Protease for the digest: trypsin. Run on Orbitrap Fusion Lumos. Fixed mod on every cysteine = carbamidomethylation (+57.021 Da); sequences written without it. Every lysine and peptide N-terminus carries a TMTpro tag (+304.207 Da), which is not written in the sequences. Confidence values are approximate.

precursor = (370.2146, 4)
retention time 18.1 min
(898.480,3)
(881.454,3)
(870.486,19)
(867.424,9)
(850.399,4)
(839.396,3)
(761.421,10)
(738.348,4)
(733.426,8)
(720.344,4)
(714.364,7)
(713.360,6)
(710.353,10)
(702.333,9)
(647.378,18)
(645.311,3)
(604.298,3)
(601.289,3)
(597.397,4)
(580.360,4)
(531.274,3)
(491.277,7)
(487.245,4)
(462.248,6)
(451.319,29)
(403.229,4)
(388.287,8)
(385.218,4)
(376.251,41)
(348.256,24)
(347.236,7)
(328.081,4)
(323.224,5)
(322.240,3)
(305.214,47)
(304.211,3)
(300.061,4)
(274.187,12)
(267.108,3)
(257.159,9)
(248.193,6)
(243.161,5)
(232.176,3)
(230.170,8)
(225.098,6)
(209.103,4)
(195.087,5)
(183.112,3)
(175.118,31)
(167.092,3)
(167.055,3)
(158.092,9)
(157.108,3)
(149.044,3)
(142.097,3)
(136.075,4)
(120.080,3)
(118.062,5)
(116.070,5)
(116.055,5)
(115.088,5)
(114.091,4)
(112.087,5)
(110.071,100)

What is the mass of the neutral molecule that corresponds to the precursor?
1476.829 Da, which is the difference m/z − 1.00728 multiplied by 4.

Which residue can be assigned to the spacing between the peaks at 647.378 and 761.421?
A difference of 114.043 is observed; it matches asparagine (N), residue mass 114.043.

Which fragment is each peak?
110.071 immonium H, 112.087 immonium R-NH3, 267.108 int. HE, 305.214 cleaved tag, 348.256 a1+, 376.251 b1+, 451.319 y1+, 491.277 b2+, 580.360 y2+, 647.378 b3+, 733.426 a4+, 761.421 b4+, 870.486 a5+, 881.454 b5-NH3+, 898.480 b5+

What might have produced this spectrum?
1) ADRNHEK - very strong

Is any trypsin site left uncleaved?
1, on the C-terminal side of R3.

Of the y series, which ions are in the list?
y1 and y2.